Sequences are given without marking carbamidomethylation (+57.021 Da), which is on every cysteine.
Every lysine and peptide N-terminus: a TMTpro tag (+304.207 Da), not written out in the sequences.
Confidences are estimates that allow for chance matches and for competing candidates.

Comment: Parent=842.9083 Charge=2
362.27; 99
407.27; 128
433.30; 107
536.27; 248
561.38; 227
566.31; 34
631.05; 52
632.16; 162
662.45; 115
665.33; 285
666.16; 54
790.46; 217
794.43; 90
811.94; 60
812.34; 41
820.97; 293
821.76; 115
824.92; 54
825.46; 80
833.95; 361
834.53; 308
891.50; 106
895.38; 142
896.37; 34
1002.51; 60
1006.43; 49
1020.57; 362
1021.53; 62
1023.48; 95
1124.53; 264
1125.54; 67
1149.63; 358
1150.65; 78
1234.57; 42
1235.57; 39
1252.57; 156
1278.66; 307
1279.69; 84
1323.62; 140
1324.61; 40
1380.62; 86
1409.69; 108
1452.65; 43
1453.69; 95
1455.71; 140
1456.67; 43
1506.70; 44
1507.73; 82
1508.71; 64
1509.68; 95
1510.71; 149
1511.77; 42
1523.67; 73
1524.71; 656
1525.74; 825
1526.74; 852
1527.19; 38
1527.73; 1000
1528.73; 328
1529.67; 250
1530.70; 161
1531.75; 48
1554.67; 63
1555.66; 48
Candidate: GAQTQTEEEMTR
Confidence: 99%
Intensity explained: 43%
Neutral mass: 1683.802 Da
Order not fixed by the main ion series: none
Assigned peaks: b1 at 362.27, y3 at 407.27, b2 at 433.30, y4 at 536.27, b3 at 561.38, b4 at 662.45, y5 at 665.33, y5 M+1 at 666.16, b5 at 790.46, y6 at 794.43, precursor-H2O^2 at 833.95, b6 at 891.50, y7 at 895.38, y7 M+1 at 896.37, b7-H2O at 1002.51, y8-NH3 at 1006.43, b7 at 1020.57, b7 M+1 at 1021.53, y8 at 1023.48, y9 at 1124.53, y9 M+1 at 1125.54, b8 at 1149.63, b8 M+1 at 1150.65, y10-H2O at 1234.57, y10 at 1252.57, b9 at 1278.66, b9 M+1 at 1279.69, y11 at 1323.62, y11 M+1 at 1324.61, b10 at 1409.69, b11 at 1510.71, b11 M+1 at 1511.77

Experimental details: The sample was taken from Homo sapiens. The study examines changes in RNA-binding proteins in malignant pleural mesothelioma using orthogonal organic phase separation (OOPS). Interfaces (RNA-bound proteins) and inputs (total proteome) of three patient-derived mesothelioma cell lines and healthy primary control cells grown under standard conditions were TMT-multiplexed and analysed, with each deposited result covering all cell lines. Sample conditions: material: cultured cells; extract: OOPS interface (RNA-bound proteins); mixed conditions: mesothelioma patient-derived cell lines 7T, 8T, 13T and healthy primary control cells. The proteins were cleaved with trypsin. The peptide ions were fragmented by CID; the mass spectrometer was Orbitrap Fusion Lumos. Fragment tolerance: 0.5 m/z.